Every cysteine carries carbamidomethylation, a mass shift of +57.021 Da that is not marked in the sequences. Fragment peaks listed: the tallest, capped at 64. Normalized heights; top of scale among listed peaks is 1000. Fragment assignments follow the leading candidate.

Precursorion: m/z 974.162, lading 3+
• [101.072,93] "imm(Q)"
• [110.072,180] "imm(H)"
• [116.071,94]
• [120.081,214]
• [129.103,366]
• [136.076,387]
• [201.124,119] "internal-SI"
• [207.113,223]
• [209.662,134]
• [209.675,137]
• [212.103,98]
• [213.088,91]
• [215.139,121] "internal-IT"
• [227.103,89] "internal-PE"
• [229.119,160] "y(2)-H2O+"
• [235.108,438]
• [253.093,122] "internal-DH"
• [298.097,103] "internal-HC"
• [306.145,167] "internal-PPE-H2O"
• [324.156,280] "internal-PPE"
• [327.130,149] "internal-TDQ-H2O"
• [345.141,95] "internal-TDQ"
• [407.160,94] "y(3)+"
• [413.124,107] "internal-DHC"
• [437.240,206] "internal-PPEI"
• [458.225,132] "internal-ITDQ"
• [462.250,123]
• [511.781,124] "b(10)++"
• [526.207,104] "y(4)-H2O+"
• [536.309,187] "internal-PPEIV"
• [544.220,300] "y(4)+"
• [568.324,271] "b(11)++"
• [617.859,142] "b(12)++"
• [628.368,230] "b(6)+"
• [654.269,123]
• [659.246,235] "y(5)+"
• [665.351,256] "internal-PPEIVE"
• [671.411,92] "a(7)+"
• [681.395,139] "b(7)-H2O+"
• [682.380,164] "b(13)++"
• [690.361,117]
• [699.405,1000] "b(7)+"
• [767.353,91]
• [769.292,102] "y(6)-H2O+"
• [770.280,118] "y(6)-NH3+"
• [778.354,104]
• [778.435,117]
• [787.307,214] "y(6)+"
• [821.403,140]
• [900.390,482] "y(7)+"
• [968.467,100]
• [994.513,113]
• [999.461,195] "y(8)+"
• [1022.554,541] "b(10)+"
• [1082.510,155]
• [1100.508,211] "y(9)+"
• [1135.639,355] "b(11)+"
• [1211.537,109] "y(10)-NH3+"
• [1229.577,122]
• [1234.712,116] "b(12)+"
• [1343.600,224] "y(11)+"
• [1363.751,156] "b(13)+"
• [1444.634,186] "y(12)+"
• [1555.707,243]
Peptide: KLADSIAPPEIVEITDQTVLQDHCLD
Reliability: 50%
Close rivals: KLADSIAPPEIVELTDQTVLQDHCLD (50%)

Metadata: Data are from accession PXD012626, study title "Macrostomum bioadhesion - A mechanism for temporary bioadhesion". The biological source of the sample is Macrostomum lignano. Sample conditions: strain: DV1; material: tail tissue; extract: deglycosylated. The digest was prepared with Lys-N. Measured on Q Exactive (HCD).